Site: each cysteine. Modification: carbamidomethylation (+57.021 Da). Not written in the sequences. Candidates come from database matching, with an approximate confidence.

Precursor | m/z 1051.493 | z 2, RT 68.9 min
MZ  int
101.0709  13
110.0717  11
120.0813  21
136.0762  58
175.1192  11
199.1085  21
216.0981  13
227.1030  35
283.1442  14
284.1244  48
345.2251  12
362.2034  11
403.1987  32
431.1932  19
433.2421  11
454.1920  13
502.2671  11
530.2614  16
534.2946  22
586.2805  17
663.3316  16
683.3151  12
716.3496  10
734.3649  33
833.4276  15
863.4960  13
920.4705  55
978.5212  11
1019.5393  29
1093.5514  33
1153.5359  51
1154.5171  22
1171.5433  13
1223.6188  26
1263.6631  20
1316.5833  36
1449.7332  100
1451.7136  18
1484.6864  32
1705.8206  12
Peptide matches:
  YFSPDNDGIDDELYIGLR - probable, 90%
Molecular formula: C94H136N22O33; Calculated monoisotopic mass: 2100.9640 Da; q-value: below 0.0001; Residues whose order the peaks leave open: Y1-D7, G8-I9, E12-I15, G16-L17
Assigned peaks: 136.0762 (Y immonium), 1093.5514 (y9), 120.0813 (F immonium), 1263.6631 (y11), 283.1442 (a2), 863.4960 (y7), 345.2251 (y3), 978.5212 (y8), 175.1192 (y1)

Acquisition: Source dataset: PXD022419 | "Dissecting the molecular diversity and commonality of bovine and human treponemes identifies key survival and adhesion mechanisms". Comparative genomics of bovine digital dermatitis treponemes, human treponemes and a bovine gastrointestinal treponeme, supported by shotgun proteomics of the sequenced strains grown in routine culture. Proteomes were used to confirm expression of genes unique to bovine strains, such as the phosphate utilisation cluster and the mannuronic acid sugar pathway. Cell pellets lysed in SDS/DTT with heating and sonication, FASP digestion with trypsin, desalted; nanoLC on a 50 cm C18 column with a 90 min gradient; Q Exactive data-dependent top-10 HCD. Recorded for this sample: material: cell pellet. Cleavage enzyme: trypsin. Acquisition was done on Q Exactive.